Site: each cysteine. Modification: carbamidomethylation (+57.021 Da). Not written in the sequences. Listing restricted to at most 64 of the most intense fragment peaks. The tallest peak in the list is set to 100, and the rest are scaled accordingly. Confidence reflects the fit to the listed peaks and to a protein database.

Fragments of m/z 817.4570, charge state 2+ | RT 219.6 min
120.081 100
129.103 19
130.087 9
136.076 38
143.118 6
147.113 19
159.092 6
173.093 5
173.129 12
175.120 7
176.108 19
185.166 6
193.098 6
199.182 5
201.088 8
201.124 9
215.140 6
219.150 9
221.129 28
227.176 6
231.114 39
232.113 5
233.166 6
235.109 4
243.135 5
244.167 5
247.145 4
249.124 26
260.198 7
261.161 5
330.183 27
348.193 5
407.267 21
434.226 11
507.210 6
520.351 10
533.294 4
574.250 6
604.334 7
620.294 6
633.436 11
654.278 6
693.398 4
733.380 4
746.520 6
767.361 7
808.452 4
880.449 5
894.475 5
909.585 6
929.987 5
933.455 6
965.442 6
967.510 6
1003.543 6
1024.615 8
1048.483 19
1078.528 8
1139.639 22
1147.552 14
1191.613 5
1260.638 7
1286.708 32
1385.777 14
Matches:
1. FTVFDDYILIFIK, probability 99%
Mods: none; Formula: C83H120N14O20; Explained intensity: 69%; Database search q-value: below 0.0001; Stretches of unproven order: F1-T2
Annotation:
* 147.113 = y1
* 260.198 = y2
* 407.267 = y3
* 520.351 = y4
* 633.436 = y5
* 746.520 = y6
* 909.585 = y7
* 1024.615 = y8
* 1139.639 = y9
* 1286.708 = y10
* 1385.777 = y11
* 693.398 = y11^2
* 249.124 = b2
* 348.193 = b3
* 129.103 = y1-H2O
* 130.087 = y1-NH3
* 231.114 = b2-H2O
* 330.183 = b3-H2O
* 221.129 = a2
* 808.452 = parent-H2O^2
* 173.129 = internal-TV-CO
* 199.182 = internal-IL-CO
* 201.124 = internal-TV
* 219.150 = internal-VF-CO
* 227.176 = internal-IL
* 233.166 = internal-IF-CO
* 247.145 = internal-VF
* 261.161 = internal-IF
* 507.210 = internal-DDYI
* 120.081 = F immonium
* 136.076 = Y immonium

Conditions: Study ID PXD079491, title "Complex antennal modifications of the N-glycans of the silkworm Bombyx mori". Sample organism: Bombyx mori. Sample details: extract: HILIC glycopeptide enrichment, trypsin in-solution digest. The digesting enzyme was trypsin. Note that the data were acquired on Q Exactive HF with HCD fragmentation.